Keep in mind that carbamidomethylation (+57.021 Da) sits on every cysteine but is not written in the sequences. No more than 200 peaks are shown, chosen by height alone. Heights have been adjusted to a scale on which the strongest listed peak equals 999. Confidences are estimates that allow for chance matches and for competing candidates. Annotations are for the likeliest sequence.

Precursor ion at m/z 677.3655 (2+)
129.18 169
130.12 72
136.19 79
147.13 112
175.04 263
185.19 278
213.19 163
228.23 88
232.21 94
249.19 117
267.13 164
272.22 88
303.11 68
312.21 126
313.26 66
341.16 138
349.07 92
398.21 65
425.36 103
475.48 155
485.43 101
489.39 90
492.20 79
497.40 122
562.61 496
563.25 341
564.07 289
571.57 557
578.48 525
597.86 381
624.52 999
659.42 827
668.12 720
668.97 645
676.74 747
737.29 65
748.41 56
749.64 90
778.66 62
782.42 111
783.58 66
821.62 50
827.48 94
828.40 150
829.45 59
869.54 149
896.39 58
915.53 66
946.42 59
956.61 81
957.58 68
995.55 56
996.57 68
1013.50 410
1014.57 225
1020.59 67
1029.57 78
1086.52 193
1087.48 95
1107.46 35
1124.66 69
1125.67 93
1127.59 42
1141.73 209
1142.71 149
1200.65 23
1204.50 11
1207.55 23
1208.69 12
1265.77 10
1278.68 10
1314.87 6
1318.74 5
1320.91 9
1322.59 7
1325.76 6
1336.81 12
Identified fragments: 175.04 (y1 +R), 312.21 (y2 +H), 425.36 (y3 +I), 782.42 (y7), 869.54 (y8 +S), 956.61 (y9 +S), 1013.50 (y10 +G), 1141.73 (y11 +Q), 571.57 (y11²⁺), 213.19 (b2 +LV), 341.16 (b3 +Q), 398.21 (b4 +G), 485.43 (b5 +S), 659.42 (b7 +SS), 563.25 (y5-H2O), 995.55 (y10-H2O), 996.57 (y10-NH3), 1124.66 (y11-NH3), 185.19 (a2), 668.12 (prec-H2O²⁺), 783.58 (y7+i), 1014.57 (y10+i), 1142.71 (y11+i)
Proposed sequence: LVQGSSSNGVIHR 0.99
Mods: none
Formula: C56H96N20O19
Mass error: +0.3 ppm
Explained intensity: 42%
Bond coverage: 9 of 12
Measured neutral mass: 1352.716 Da

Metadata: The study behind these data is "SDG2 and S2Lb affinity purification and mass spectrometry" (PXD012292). Sampled organism(s): Arabidopsis thaliana. Experimental condition: material: seedlings; time: 10 days old. Digestion of the proteins employed trypsin. Spectra from Orbitrap Fusion. Fragments were measured at unit resolution, so match them within 0.5 m/z.